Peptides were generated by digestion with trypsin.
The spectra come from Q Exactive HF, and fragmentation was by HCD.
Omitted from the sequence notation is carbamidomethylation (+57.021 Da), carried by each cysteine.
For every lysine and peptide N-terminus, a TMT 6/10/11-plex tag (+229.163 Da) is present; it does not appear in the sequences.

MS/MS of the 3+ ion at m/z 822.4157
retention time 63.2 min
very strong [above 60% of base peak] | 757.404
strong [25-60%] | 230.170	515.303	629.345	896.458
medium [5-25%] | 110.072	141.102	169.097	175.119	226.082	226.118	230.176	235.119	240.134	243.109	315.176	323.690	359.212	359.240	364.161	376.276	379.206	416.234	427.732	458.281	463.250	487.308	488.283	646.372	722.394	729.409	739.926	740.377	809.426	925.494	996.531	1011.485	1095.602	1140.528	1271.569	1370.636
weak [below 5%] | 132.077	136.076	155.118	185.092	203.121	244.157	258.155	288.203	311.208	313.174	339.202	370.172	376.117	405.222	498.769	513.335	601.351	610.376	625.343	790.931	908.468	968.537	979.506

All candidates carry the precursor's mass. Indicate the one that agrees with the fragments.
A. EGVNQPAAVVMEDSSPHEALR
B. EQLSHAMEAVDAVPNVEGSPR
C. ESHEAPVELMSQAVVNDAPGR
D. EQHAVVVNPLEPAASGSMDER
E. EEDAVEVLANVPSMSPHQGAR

Chosen: A (EGVNQPAAVVMEDSSPHEALR). In terms of matched b and y ions, the counts are 21 for A, 2 for B, 3 for C, 2 for D and 3 for E.

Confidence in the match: 99%
Peak annotations: 757.404 is b5, 515.303 is b3, 896.458 is y8, 629.345 is b4, 230.170 is intact tag, 996.531 is b8, 240.134 is int(PAA), 416.234 is b2, 722.394 is y6, 169.097 is int(PA), 1271.569 is y11, 175.119 is y1, 925.494 is b7, 1140.528 is y10, 1011.485 is y9, 729.409 is a5, 359.240 is y3, 235.119 is int(PH), 1370.636 is y12, 226.118 is int(QP), 740.377 is b5-NH3, 141.102 is int(PA-CO), 110.072 is imm H, 488.283 is y4, 243.109 is int(NQ), 487.308 is a3, 809.426 is y7, 359.212 is b1, 1095.602 is b9, 364.161 is int(PHE), 339.202 is int(PAAV), 968.537 is a8, 313.174 is y5++, 625.343 is y5, 288.203 is y2, 908.468 is b7-NH3, 601.351 is a4, 185.092 is int(SP), 376.117 is int(MED), 979.506 is b8-NH3